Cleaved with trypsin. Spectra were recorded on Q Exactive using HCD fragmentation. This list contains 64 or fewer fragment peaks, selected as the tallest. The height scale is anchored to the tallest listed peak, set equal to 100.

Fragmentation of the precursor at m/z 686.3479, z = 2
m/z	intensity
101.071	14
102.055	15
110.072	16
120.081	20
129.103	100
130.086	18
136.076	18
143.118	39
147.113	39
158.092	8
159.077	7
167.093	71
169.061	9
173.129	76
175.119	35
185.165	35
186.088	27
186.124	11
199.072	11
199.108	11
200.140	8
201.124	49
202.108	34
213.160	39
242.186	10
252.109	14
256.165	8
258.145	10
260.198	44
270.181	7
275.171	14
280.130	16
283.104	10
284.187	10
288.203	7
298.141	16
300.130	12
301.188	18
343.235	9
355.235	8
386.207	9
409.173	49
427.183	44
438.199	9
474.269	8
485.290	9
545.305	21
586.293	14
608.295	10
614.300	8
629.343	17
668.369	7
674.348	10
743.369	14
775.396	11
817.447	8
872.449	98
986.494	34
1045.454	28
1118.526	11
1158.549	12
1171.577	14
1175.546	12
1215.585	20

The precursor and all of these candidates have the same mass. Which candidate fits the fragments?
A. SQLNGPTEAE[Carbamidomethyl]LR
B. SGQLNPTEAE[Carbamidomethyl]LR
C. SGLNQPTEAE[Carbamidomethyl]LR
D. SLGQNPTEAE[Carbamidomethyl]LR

Pick D, SLGQNPTEAE[Carbamidomethyl]LR.

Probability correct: 90%
Marked peaks:
- 101.071: Imm-Q
- 102.055: Imm-E
- 158.092: y1-NH3+
- 173.129: a2+
- 175.119: y1+
- 201.124: b2+
- 258.145: b3+
- 288.203: y2+
- 300.130: int. GQN
- 386.207: b4+
- 474.269: y3+
- 545.305: y4+
- 586.293: y10++
- 674.348: y5+
- 775.396: y6+
- 872.449: y7+
- 986.494: y8+
- 1171.577: y10+